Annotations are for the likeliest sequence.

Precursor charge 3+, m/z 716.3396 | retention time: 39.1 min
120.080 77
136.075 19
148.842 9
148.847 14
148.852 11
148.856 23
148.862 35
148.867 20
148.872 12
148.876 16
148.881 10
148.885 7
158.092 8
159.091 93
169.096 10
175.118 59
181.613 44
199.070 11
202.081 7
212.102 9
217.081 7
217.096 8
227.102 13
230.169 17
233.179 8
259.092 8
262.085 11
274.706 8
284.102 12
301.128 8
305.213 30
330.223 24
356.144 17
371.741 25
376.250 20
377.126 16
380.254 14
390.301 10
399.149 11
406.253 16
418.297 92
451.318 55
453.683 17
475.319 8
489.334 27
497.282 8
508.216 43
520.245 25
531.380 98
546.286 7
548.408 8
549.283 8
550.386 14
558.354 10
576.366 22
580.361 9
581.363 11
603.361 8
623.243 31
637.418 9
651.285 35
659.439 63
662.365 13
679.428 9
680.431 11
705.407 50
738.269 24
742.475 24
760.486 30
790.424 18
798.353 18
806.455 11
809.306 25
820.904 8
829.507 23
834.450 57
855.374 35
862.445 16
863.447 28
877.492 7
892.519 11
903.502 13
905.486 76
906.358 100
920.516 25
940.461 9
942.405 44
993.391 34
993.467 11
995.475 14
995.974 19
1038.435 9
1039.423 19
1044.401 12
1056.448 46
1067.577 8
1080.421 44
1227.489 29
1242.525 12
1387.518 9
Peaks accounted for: {"175.12": "y1 +R", "508.22": "y4 +SMD", "623.24": "y5 +D", "738.27": "y6 +D", "809.31": "y7 +A", "906.36": "y8 +P", "453.68": "y8^2", "993.39": "y9 +S", "1080.42": "y10 +S", "1227.49": "y11 +F", "1387.52": "y12 +C[Carbamidomethyl]", "418.30": "b1 +[TMTpro]-L", "531.38": "b2 +L", "659.44": "b3 +Q", "760.49": "b4 +T", "920.52": "b5 +C[Carbamidomethyl]", "1067.58": "b6 +F", "158.09": "y1-NH3", "742.48": "b4-H2O", "390.30": "a1", "892.52": "a5", "399.15": "int. PADD", "120.08": "imm. F", "305.21": "intact tag"}
Candidates:
- [TMTpro]-LLQTC[Carbamidomethyl]FSSPADDSMDR 99%
Modifications: a TMTpro tag on the N-terminus and carbamidomethylation on C5 | Precursor error: -1.2 ppm | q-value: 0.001 | Protein match: Hsp70-binding protein 1 (HSPBP1, Q9NZL4) | Protein's organism: Homo sapiens | Neutral mass: 2145.997 Da | Order taken from the database: S13-D15

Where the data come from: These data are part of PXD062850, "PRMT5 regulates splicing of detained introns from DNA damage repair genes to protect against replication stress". Sample origin: Homo sapiens. Experimental condition: material: Merkel cell carcinoma cells. enzyme=trypsin. Instrument used: Orbitrap Eclipse. Fragmentation used: HCD.